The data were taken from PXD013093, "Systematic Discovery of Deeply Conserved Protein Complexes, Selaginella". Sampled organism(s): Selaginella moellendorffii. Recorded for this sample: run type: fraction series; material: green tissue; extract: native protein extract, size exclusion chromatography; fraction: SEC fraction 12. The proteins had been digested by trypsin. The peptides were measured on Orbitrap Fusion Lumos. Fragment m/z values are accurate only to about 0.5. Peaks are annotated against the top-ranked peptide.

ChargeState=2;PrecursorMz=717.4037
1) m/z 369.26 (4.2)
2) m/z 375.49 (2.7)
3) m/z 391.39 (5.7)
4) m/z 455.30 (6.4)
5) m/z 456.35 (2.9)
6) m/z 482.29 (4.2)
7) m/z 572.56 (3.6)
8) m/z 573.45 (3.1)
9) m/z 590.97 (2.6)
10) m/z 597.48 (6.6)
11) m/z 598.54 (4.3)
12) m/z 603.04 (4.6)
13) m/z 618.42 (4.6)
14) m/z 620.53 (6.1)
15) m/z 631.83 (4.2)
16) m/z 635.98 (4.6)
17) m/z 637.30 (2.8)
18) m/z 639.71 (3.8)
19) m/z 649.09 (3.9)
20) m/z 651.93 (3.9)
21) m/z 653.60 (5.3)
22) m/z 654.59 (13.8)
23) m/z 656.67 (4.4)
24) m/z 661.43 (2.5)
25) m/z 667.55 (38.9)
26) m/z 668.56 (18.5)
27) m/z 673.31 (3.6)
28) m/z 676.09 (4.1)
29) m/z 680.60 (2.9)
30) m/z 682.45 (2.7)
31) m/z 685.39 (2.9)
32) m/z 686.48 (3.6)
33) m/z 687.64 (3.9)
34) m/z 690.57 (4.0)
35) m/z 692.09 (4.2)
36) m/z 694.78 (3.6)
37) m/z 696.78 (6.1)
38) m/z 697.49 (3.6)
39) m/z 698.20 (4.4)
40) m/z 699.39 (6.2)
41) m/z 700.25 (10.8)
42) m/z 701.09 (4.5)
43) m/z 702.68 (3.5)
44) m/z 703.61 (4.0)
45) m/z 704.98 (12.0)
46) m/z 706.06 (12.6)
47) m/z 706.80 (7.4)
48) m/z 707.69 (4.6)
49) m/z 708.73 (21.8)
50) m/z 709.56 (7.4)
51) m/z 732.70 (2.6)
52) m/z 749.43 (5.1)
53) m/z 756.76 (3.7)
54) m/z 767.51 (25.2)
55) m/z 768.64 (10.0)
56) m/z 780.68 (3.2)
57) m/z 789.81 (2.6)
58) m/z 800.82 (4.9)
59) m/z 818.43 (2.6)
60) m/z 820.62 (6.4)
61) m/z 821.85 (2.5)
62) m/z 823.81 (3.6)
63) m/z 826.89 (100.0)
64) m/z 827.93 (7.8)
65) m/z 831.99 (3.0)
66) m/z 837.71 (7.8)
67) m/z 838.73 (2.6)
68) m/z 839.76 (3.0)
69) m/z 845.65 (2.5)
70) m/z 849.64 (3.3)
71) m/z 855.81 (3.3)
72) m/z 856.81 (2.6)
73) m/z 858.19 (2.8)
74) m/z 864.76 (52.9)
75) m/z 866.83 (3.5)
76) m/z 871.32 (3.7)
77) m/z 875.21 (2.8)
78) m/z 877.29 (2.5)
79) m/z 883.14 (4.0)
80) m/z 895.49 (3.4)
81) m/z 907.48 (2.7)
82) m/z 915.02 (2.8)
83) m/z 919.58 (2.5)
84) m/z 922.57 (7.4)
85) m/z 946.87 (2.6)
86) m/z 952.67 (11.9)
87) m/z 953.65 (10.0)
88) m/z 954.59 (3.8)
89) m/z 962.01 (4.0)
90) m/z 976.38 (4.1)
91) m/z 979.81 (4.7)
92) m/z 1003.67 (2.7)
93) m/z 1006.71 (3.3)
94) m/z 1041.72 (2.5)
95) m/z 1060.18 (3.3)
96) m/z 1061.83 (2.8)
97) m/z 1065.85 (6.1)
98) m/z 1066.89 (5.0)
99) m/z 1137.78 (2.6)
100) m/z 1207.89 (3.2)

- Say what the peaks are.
  667.55 (y7), 780.68 (y8 +L), 837.71 (y9 +G), 952.67 (y10 +D), 1207.89 (y13 +AAI), 597.48 (b6), 654.59 (b7 +G), 767.51 (b8 +L), 864.76 (b9 +P), 979.81 (b10 +D), 708.73 (precursor-H2O^2+), 668.56 (y7 iso1), 768.64 (b8 iso1), 838.73 (y9 iso1)

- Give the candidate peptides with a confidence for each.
  LIAAIDGLPDPGGPK
How sure: very high
Close rivals: none found